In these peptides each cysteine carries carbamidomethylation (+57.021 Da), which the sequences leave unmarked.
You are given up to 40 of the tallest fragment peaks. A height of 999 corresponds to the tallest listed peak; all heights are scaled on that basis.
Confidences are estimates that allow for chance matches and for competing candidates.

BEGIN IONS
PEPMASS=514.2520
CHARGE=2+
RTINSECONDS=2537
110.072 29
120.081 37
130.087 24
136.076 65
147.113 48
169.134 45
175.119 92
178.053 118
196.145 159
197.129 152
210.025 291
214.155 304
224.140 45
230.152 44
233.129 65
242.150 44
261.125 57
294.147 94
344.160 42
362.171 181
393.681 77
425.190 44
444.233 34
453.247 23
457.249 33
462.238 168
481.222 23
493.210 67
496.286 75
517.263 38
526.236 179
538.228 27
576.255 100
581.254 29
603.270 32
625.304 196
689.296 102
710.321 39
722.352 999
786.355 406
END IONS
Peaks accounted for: y1 = 147.113; y2 = 294.147; y3 = 425.190; y4 = 526.236; y5 = 689.296; y6 = 786.355; y6^2 = 393.681; b2 = 242.150; y1-17 = 130.087; y2-64 = 230.152; y4-64 = 462.238; y5-64 = 625.304; y6-64 = 722.352; b2-18 = 224.140; a2 = 214.155; internal PYT-18 = 344.160; internal PYT = 362.171; internal PYTM = 493.210; imm(Y) = 136.076
ID: QIPYTMM[+15.9949]K
Reliability: 95%
Runners-up: QIPYTM[+15.9949]MK (prob. 5%)
Same sequence; the site is what is uncertain.
PTMs: oxidation on M7
Chemical formula: C45H74N10O13S2
Theoretical neutral mass: 1026.4878 Da
Precursor error: +1.6 ppm
Share of listed intensity explained: 68%
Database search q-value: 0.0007
Protein match: CR057 protein (CHLRE_03g172300v5, Q84X74)
Protein positions: 224-231
Protein's organism: Chlamydomonas reinhardtii
Order taken from the database: Q1-I2

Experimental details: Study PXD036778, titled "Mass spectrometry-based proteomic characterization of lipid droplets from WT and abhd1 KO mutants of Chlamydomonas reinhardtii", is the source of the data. Sample: Chlamydomonas reinhardtii. Experimental condition: material: isolated lipid droplets; treatment: nitrogen starvation; genotype: abhd1-2 knockout. Enzymatic digestion was performed using trypsin. Run on Q Exactive HF.